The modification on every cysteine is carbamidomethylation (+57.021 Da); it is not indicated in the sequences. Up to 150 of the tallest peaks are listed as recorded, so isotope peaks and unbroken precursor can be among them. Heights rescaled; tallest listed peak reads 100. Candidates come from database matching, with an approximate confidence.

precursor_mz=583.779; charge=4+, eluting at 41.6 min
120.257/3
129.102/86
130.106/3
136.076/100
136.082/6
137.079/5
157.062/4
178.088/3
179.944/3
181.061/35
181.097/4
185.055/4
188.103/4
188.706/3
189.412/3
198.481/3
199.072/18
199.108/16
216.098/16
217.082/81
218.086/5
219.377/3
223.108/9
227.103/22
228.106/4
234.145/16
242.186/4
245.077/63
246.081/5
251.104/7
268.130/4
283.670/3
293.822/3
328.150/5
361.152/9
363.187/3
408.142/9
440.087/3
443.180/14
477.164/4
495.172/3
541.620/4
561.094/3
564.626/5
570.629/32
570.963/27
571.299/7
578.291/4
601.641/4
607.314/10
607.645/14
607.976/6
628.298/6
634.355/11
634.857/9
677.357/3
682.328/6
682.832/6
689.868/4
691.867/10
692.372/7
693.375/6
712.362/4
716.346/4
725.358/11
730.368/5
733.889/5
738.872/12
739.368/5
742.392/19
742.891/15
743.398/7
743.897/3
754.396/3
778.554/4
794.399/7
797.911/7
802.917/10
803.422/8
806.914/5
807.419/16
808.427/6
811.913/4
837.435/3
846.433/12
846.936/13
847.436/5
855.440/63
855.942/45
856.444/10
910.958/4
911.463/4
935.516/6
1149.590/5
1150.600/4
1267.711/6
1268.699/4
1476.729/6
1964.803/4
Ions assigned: imm Y 136.076 | imm Y 13C 137.079 | internal SQ-28 188.103 | internal PE-28 199.108 | internal SQ 216.098 | a2 217.082 | a2 13C 218.086 | internal YS-28 223.108 | internal PE 227.103 | internal PE 13C 228.106 | y2 234.145 | internal LK 242.186 | b2 245.077 | b2 13C 246.081 | internal YS 251.104 | internal PET 328.150 | b3 408.142 | internal PETN[Deamidated] 443.180 | b4-18 477.164 | b4 495.172 | y16(3+) 570.629 | y16(3+) 13C 570.963 | y16(3+) 13C2 571.299 | internal PETN[Deamidated]GK 628.298 | y12(2+) 634.355 | y12(2+) 13C 634.857 | y13(2+) 691.867 | y13(2+) 13C 692.372 | y14(2+) 742.392 | y14(2+) 13C 742.891 | y14(2+) 13C2 743.398 | y14(2+) 13C3 743.897 | y15-18(2+) 797.911 | y15(2+) 806.914 | y8 807.419 | y8 13C 808.427 | y16-18(2+) 846.433 | y16-18(2+) 13C 846.936 | y16-18(2+) 13C2 847.436 | y16(2+) 855.440 | y16(2+) 13C 855.942 | y16(2+) 13C2 856.444 | y17-17(2+) 910.958 | y17-17(2+) 13C 911.463 | y9 935.516 | y12 1267.711
Likeliest peptide: DEYSQPETN[Deamidated]GKFKGSQTSLKS (confident)
Modifications: deamidation on N9 | Monoisotopic mass: 2331.0866 Da | Protein: Uncharacterized protein LOC113505099 (LOC113505099, A0A7E5WSZ9) | Protein positions: 100-120 | Organism: Trichoplusia ni | Neutral mass: 2331.087 Da

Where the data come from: Species: Trichoplusia ni. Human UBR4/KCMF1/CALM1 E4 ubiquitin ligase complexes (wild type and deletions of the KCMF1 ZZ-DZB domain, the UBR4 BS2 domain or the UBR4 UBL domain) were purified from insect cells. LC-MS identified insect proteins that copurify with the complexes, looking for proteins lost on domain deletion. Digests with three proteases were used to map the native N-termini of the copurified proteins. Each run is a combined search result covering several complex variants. Recorded for this sample: strain: High Five cells; material: purified recombinant human UBR4/KCMF1/CALM1 complex with copurified insect proteins; extract: HisTrap affinity and size-exclusion purification. Digest: Asp-N. Instrument = Orbitrap Exploris 480; fragmentation = HCD.